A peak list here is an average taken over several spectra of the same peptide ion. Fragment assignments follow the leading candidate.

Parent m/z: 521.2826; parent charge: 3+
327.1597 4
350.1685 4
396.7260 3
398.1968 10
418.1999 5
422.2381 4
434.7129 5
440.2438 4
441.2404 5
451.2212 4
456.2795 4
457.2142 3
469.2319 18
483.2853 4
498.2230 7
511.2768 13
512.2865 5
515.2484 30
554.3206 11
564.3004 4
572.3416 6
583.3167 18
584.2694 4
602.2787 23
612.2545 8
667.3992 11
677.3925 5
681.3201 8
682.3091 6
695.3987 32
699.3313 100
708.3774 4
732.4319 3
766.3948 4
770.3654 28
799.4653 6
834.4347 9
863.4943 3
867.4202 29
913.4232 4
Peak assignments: 327.1597 int. PASA; 350.1685 y6(2+); 398.1968 int. PASAA; 418.1999 y3; 422.2381 b5-H2O; 440.2438 b5; 469.2319 int. PASAAA; 483.2853 a6; 498.2230 y4-NH3; 511.2768 b6; 512.2865 b6 M+1; 515.2484 y4; 564.3004 b7-H2O; 584.2694 y5-H2O; 602.2787 y5; 667.3992 a8; 677.3925 b8-H2O; 681.3201 y6-H2O; 682.3091 y6-NH3; 695.3987 b8; 699.3313 y6; 770.3654 y7; 863.4943 b10; 867.4202 y8
Assignment: LPASAAALPAPSPQDR
Confidence in the match: secure, 99%
Modifications: none; Monoisotopic mass: 1560.8260 Da; Bonds covered: 8 of 15; Stretches of unproven order: L1-A5, A7-L8, Q14-R16

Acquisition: Sample from Zea mays. The fragments were produced by CID.